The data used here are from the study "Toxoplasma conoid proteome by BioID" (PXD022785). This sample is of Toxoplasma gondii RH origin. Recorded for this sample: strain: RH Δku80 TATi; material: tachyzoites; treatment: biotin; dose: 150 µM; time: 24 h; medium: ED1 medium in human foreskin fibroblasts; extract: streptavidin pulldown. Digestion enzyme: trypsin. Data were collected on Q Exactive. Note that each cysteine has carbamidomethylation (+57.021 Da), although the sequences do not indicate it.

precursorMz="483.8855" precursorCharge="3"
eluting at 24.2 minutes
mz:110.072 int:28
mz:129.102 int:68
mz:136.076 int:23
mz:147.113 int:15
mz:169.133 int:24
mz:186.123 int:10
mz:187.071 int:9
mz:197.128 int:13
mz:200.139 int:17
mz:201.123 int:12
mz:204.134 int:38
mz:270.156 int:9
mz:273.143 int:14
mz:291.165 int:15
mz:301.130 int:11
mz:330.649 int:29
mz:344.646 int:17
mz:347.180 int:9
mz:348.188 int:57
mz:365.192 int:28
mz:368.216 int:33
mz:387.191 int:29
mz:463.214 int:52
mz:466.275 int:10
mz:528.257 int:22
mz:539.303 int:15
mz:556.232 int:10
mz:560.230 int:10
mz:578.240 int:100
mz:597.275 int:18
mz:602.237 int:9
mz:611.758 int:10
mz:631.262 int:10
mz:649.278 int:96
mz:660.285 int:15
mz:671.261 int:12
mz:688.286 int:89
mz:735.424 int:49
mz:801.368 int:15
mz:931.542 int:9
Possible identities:
#1 NIHYCIADDGSGK, firm
Modifications: only the fixed ones | Chemical formula: C60H92N18O22S | Precursor error: -0.5 ppm | Share of listed intensity explained: 72% | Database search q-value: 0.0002 | From protein: Hexokinase (HXK, Q969A8) | Residues: 447-459
Assigned peaks: 147.113 [y1]; 204.134 [y2]; 291.165 [y3]; 348.188 [y4]; 463.214 [y5]; 578.240 [y6]; 649.278 [y7]; 611.758 [y11++]; 365.192 [b3]; 528.257 [b4]; 688.286 [b5]; 344.646 [b5++]; 801.368 [b6]; 129.102 [y1-H2O]; 186.123 [y2-H2O]; 560.230 [y6-H2O]; 631.262 [y7-H2O]; 347.180 [b3-H2O]; 671.261 [b5-NH3]; 200.139 [a2]; 187.071 [internal AD]; 301.130 [internal HY]; 110.072 [Imm-H]; 136.076 [Imm-Y]